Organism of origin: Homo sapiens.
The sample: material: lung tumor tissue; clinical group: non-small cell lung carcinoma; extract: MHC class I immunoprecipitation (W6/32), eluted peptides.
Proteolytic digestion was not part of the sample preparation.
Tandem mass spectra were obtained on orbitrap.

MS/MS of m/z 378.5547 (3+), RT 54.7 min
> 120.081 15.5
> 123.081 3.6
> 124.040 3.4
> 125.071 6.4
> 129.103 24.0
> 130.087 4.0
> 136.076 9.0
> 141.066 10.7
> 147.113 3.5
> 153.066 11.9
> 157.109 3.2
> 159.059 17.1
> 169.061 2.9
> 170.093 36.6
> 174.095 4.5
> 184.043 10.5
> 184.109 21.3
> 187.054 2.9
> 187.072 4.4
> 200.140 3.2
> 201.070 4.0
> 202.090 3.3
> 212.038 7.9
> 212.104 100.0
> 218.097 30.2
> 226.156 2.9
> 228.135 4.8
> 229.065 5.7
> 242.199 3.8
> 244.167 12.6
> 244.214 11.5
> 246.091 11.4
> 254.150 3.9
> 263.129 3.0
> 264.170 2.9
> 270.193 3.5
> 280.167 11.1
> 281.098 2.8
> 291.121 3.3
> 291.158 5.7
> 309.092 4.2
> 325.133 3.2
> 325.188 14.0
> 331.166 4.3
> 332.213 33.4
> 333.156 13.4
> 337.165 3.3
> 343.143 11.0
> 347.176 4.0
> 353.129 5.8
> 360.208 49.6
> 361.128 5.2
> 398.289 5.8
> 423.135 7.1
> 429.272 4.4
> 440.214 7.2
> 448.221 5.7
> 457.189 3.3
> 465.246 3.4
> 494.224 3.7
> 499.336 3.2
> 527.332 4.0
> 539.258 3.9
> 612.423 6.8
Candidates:
1. RIKEIFCPK (confidence 90%)
Modified residues: none
Elemental formula: C52H88N14O12S
Share of listed intensity explained: 14%
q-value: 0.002
Source protein: DNA (cytosine-5)-methyltransferase 1 (DNMT1, P26358)
Location: 995-1003
Neutral mass: 1132.642 Da
Matched peaks: {"y1": 147.113, "y2": 244.167, "y3": 347.176, "b2": 270.193, "b3": 398.289, "b4": 527.332, "b4^2": 264.170, "y1-H2O": 129.103, "y1-NH3": 130.087, "y2-H2O": 226.156, "a2": 242.199, "a4": 499.336, "Imm-F": 120.081}